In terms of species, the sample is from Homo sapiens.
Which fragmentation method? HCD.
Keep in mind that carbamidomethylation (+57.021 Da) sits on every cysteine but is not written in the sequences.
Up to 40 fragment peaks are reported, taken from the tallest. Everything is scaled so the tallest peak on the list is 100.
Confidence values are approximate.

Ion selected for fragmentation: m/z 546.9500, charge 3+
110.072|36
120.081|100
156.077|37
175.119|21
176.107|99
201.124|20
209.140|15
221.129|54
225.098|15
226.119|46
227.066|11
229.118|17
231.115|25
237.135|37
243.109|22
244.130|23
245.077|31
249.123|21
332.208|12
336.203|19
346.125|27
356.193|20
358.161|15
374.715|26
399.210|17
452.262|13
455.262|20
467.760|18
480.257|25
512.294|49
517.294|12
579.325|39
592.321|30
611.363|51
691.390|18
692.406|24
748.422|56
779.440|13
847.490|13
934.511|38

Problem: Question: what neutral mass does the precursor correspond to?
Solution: Mass (neutral) 1637.828 Da, computed as (m/z − 1.00728) × 3.

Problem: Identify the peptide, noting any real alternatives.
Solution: FTEDLVGSVVHVLSH
Match confidence: 90%

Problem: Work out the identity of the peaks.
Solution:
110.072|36 immonium H
120.081|100 immonium F
156.077|37 y1
175.119|21 ?
176.107|99 ?
201.124|20 ?
209.140|15 ?
221.129|54 a2
225.098|15 y2-H2O
226.119|46 VGS-H2O internal
227.066|11 ?
229.118|17 ?
231.115|25 b2-H2O
237.135|37 ?
243.109|22 y2
244.130|23 VGS internal
245.077|31 ?
249.123|21 b2
332.208|12 ?
336.203|19 VVH internal
346.125|27 TED internal
356.193|20 y3
358.161|15 EDL internal
374.715|26 ?
399.210|17 ?
452.262|13 ?
455.262|20 y4
467.760|18 y9^2+
480.257|25 ?
512.294|49 ?
517.294|12 y10^2+
579.325|39 ?
592.321|30 y5
611.363|51 ?
691.390|18 y6
692.406|24 ?
748.422|56 ?
779.440|13 ?
847.490|13 ?
934.511|38 y9

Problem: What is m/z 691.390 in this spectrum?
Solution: The peak at m/z 691.390 is assigned to y6, which represents the last 6 residues (VHVLSH), charge 1+.

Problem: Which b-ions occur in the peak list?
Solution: b2.

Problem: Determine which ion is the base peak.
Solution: For m/z 120.081, the assignment is immonium F: the immonium ion of phenylalanine.